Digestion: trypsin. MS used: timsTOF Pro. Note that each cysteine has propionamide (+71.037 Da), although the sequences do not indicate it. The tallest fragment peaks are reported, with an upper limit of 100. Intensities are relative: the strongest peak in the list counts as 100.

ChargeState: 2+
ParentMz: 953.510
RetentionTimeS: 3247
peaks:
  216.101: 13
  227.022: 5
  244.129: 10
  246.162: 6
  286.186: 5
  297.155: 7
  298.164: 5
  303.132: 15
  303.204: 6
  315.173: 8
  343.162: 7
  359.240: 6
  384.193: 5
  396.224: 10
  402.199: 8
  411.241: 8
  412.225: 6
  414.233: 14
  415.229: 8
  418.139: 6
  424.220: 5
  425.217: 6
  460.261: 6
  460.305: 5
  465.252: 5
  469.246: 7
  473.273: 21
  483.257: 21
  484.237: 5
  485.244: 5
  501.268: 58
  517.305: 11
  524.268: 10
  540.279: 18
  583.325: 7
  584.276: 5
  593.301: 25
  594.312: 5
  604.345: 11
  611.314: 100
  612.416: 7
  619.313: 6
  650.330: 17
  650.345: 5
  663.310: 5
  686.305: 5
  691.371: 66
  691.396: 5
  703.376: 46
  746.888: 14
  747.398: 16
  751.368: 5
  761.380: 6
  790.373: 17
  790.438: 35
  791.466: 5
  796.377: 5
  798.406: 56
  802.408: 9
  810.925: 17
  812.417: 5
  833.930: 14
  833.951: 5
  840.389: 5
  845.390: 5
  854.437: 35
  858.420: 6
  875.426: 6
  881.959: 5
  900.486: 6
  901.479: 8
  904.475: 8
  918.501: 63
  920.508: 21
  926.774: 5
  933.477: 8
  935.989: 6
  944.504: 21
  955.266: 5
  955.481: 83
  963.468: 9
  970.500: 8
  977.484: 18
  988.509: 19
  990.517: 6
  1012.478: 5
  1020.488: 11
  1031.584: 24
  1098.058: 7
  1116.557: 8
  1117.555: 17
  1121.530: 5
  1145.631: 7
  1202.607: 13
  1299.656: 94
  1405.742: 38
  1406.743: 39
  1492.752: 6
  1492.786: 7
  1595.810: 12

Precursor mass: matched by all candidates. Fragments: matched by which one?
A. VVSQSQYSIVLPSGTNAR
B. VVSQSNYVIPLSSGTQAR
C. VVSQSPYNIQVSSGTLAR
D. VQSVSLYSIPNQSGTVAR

Option: C; peptide: VVSQSPYNIQVSSGTLAR.

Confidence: firm
Peak labels: y3 +LAR 359.240, y5 +GT 517.305, y6 +S 604.345, y7 +S 691.371, y8 +V 790.438, y9 +Q 918.501, y10 +I 1031.584, y11 +N 1145.631, y13 +PY 1405.742, y13 2+ 703.376, y14 +S 1492.786, y14 2+ 746.888, y15 2+ +Q 810.925, y16 2+ +S 854.437, b4 414.233, b5 +S 501.268, b7 +PY 761.380, b8 +N 875.426, b9 +I 988.509, b10 +Q 1116.557, y9-H2O 900.486, y9-NH3 901.479, y15-NH3 2+ 802.408, b4-H2O 396.224, b5-H2O 483.257, b5-NH3 484.237, b9-H2O 970.500, a5 473.273, parent-H2O 2+ 944.504, int SQS 303.132, int VSQS 402.199, y13 iso1 1406.743